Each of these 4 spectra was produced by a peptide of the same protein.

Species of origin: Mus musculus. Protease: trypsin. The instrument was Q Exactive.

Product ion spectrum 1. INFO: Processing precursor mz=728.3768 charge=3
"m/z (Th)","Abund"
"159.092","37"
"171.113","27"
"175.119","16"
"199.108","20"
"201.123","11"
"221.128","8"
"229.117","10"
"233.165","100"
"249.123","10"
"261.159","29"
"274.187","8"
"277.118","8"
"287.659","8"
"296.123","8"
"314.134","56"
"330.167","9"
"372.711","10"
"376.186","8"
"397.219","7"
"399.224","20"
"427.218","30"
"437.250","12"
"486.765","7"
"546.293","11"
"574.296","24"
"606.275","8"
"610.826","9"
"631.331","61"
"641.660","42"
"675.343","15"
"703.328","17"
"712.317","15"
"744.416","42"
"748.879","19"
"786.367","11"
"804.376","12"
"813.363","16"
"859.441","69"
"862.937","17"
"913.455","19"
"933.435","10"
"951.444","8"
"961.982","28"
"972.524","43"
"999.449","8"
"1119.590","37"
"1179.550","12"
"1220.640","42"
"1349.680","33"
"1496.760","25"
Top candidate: LFPTDLFETFIDIGHYVR - firm
Fragment matches: int IG 171.113, y1 175.119, int PT 199.108, int DL-CO 201.123, int TF-CO 221.128, int DL 229.117, a2 233.165, int TF 249.123, b2 261.159, y2 274.187, int FE 277.118, y4 2+ 287.659, int PTD-H2O 296.123, int PTD 314.134, int TDL 330.167, y6 2+ 372.711, int DLF 376.186, int IDIG 399.224, int PTDL 427.218, y3 437.250, y8 2+ 486.765, y10 2+ 610.826, y5 631.331, y16 3+ 641.660, y11 2+ 675.343, int PTDLFE 703.328, y6 744.416, y12 2+ 748.879, y7 859.441, y14 2+ 862.937, y15 2+ 913.455, y16 2+ 961.982, y8 972.524, y9 1119.590, y10 1220.640, y11 1349.680, y12 1496.760

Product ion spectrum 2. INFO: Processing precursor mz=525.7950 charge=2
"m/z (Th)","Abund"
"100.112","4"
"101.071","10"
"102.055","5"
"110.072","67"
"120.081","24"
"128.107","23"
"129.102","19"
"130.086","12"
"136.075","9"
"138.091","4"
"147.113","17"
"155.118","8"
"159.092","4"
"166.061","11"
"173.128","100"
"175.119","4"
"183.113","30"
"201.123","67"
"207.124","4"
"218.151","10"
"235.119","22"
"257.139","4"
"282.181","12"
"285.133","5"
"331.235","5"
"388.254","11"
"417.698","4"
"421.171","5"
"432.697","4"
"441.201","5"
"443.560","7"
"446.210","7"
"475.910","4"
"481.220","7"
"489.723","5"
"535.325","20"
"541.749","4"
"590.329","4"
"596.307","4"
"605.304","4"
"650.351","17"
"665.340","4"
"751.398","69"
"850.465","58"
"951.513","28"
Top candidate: VTVTDFGLAK - firm
Fragment matches: imm(F) 120.081, y1-H2O 129.102, y1-NH3 130.086, y1 147.113, a2 173.128, b2-H2O 183.113, b2 201.123, y2 218.151, b3-H2O 282.181, y3 331.235, y4 388.254, int TDFG 421.171, y5 535.325, y6 650.351, y7 751.398, y8 850.465, y9 951.513

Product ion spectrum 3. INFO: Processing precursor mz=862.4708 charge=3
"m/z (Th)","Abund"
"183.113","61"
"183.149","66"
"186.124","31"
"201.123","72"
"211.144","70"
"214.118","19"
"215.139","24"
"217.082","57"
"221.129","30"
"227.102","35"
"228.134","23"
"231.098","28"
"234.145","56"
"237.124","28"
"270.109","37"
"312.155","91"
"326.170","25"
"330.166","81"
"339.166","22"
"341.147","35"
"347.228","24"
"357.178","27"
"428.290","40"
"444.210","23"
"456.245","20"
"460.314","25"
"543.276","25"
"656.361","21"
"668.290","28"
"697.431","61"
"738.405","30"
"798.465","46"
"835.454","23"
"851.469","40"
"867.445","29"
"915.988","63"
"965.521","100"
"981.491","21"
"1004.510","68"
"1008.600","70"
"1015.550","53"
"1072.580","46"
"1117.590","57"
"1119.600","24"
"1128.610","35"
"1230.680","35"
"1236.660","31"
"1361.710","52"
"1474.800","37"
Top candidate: ISELNVVENLLMILHEYDLLSK - firm
Fragment matches: b2-H2O 183.113, int NV-CO 186.124, b2 201.123, int NV 214.118, int SE 217.082, int LN 228.134, y2 234.145, b3-H2O 312.155, b3 330.166, int ELN-H2O 339.166, y3 347.228, int ELN 357.178, int SELN 444.210, int ELNV 456.245, y4 460.314, b6 656.361, y6 738.405, y14 2+ 851.469, y7 867.445, y15 2+ 915.988, y16 2+ 965.521, b9-NH3 981.491, y8 1004.510, y9 1117.590, y19 2+ 1128.610, y10 1230.680, y21 2+ 1236.660, y11 1361.710, y12 1474.800

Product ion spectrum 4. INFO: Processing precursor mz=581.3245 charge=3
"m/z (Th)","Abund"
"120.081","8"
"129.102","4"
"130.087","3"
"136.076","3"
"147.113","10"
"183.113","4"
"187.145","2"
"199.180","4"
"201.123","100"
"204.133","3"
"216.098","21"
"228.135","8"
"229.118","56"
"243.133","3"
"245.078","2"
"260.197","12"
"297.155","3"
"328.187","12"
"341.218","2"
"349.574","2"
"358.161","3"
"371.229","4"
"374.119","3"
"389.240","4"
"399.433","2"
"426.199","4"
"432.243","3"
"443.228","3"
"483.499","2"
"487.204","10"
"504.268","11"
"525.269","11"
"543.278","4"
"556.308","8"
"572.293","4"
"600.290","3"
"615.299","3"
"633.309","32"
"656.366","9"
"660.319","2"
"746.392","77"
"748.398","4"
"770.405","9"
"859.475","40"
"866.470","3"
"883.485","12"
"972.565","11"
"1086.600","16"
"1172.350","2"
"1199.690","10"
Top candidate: DLVSQLNLLLEDELK - firm
Fragment matches: y1-H2O 129.102, y1-NH3 130.087, y1 147.113, a2 201.123, int SQ 216.098, int LN 228.135, b2 229.118, int LE 243.133, int ED 245.078, y2 260.197, b3 328.187, int LNL 341.218, int LED 358.161, y3-H2O 371.229, int EDE 374.119, y3 389.240, int SQLN 443.228, int LEDE 487.204, y4 504.268, b5-H2O 525.269, b5 543.278, y5-H2O 615.299, y5 633.309, b6 656.366, y6 746.392, b7 770.405, y7 859.475, b8-NH3 866.470, b8 883.485, y8 972.565, y9 1086.600, y10 1199.690

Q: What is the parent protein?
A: Serine/threonine-protein kinase Nek10 (Nek10, Q3UGM2).

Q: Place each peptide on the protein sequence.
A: ISELNVVENLLMILHEYDLLSK (246-267), LFPTDLFETFIDIGHYVR (459-476), DLVSQLNLLLEDELK (483-497), VTVTDFGLAK (669-678).

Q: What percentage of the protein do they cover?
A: Residues covered: 65; residues in the protein: 1111; coverage: 6%.